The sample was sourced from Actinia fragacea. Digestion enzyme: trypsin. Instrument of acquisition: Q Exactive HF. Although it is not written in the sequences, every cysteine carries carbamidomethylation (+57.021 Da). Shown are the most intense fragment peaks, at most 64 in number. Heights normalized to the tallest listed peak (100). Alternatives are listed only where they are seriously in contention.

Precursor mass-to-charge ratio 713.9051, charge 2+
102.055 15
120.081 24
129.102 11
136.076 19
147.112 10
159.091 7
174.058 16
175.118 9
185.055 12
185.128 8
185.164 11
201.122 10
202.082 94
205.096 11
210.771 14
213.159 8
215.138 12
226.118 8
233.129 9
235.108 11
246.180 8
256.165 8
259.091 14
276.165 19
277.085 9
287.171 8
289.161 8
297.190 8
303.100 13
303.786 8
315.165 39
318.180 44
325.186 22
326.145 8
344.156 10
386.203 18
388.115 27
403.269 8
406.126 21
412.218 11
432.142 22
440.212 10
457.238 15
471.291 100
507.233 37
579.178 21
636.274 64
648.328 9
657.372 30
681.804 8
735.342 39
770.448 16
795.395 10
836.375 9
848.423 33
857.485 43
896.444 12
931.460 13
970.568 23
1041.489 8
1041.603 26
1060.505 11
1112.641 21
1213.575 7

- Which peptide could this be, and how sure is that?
  SNIAAISLWPGAVK [firm]

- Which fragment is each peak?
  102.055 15 n/a
120.081 24 n/a
129.102 11 y1-18
136.076 19 n/a
147.112 10 y1
159.091 7 imm W
174.058 16 n/a
175.118 9 n/a
185.055 12 b2-17
185.128 8 n/a
185.164 11 n/a
201.122 10 n/a
202.082 94 b2
205.096 11 n/a
210.771 14 n/a
213.159 8 n/a
215.138 12 n/a
226.118 8 int. PGA
233.129 9 n/a
235.108 11 n/a
246.180 8 y2
256.165 8 int. IAA
259.091 14 n/a
276.165 19 n/a
277.085 9 n/a
287.171 8 a3
289.161 8 n/a
297.190 8 n/a
303.100 13 n/a
303.786 8 n/a
315.165 39 b3
318.180 44 n/a
325.186 22 int. PGAV
326.145 8 n/a
344.156 10 n/a
386.203 18 b4
388.115 27 n/a
403.269 8 n/a
406.126 21 n/a
412.218 11 n/a
432.142 22 n/a
440.212 10 b5-17
457.238 15 b5
471.291 100 y5
507.233 37 n/a
579.178 21 n/a
636.274 64 n/a
648.328 9 n/a
657.372 30 y6
681.804 8 n/a
735.342 39 n/a
770.448 16 n/a
795.395 10 n/a
836.375 9 n/a
848.423 33 n/a
857.485 43 y8
896.444 12 n/a
931.460 13 n/a
970.568 23 y9
1041.489 8 n/a
1041.603 26 y10
1060.505 11 n/a
1112.641 21 y11
1213.575 7 n/a

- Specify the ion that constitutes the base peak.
  You are looking at y5 at m/z 471.291, which corresponds to the last 5 residues (PGAVK), charge 1+.